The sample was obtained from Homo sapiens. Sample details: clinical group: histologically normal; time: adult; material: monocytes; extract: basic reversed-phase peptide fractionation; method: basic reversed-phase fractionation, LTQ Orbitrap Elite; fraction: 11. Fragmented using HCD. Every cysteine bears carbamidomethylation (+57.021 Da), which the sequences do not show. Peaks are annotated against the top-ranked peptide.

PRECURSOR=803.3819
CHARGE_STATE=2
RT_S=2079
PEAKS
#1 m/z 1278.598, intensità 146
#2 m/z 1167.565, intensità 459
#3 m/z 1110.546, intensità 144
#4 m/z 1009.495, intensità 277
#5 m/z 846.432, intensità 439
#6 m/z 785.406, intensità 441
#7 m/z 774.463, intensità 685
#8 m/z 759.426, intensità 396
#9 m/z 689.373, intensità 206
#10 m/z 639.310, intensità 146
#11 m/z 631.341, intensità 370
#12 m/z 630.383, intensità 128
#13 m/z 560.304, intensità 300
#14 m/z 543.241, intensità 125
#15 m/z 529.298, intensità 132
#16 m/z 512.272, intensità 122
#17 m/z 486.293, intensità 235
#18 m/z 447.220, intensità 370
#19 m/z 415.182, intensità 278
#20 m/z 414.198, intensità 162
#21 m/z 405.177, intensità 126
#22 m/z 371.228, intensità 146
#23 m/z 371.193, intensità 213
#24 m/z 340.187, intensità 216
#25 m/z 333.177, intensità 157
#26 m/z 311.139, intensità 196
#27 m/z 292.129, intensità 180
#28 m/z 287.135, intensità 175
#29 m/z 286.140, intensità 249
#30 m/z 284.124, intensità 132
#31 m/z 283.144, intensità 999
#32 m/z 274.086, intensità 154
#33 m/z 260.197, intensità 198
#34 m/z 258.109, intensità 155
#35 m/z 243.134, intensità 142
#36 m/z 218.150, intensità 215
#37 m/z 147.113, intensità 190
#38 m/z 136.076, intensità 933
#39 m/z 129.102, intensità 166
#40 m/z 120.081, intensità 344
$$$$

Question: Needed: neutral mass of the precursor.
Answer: Result 1604.749 Da; calc: (m/z − 1.00728) × 2.

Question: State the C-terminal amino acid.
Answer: K = lysine.

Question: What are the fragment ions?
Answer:
147.113  y(1) +K
218.150  y(2) +A
333.177  y(3) +D
447.220  y(4) +N
560.304  y(5) +L
631.341  y(6) +A
846.432  y(8) +SQ
1009.495  y(9) +Y
1110.546  y(10) +T
1167.565  y(11) +G
311.139  b(2) +FY
129.102  y(1)-H2O
1278.598  y(12)-NH3
639.310  y(12)-H2O^2
283.144  a(2)
287.135  internal-QGT
292.129  internal-YQ
414.198  internal-ALND
120.081  immonium F
136.076  immonium Y

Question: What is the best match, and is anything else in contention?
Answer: FYQGTYSQALNDAK
Match probability: 99%

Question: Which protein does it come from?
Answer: FAS-associated factor 2 (FAF2, Q96CS3), residues 154 to 167.